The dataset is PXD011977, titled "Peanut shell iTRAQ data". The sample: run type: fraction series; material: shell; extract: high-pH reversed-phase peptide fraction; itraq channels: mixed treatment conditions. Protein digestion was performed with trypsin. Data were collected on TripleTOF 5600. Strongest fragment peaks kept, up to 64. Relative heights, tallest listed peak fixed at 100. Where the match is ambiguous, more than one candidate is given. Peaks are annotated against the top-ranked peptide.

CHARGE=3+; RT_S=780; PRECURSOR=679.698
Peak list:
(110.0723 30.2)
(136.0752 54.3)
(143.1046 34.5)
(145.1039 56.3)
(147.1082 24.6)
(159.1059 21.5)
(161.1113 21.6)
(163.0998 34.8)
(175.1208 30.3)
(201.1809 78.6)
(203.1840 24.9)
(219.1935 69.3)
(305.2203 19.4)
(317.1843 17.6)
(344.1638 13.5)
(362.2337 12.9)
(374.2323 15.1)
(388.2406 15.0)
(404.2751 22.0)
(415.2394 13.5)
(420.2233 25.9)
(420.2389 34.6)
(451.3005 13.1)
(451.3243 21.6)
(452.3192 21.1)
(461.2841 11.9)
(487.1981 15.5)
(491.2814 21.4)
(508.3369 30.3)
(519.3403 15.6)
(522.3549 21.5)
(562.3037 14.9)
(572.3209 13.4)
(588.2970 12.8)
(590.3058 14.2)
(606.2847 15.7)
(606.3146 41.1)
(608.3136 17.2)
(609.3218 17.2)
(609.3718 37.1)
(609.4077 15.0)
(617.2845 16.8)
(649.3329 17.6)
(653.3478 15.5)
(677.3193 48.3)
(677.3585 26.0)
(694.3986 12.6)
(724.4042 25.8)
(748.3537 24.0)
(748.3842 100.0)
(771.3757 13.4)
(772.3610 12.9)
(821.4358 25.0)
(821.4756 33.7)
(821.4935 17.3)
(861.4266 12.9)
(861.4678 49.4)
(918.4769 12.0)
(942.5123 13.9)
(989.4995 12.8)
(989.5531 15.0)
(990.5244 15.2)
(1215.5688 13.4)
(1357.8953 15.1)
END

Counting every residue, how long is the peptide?
Length: 14 residues.

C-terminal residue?
Lysine (K).

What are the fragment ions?
420.2389 b(1); 451.3243 y(1); 491.2814 b(2); 522.3549 y(2); 588.2970 b(3)-H2O; 606.3146 b(3); 677.3585 b(4); 724.4042 y(4); 748.3842 b(5); 821.4756 y(5); 861.4678 b(6); 918.4769 y(6)-NH3

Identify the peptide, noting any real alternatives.
(itraq8)-DAN(deam)AALQINPDSAK(itraq8) (99%)

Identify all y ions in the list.
y1, y2, y4 and y5.

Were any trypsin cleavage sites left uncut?
No site was missed.

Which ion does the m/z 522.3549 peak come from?
The peak at m/z 522.3549 is the ion y(2), which here means the last 2 residues (AK), charge 1+.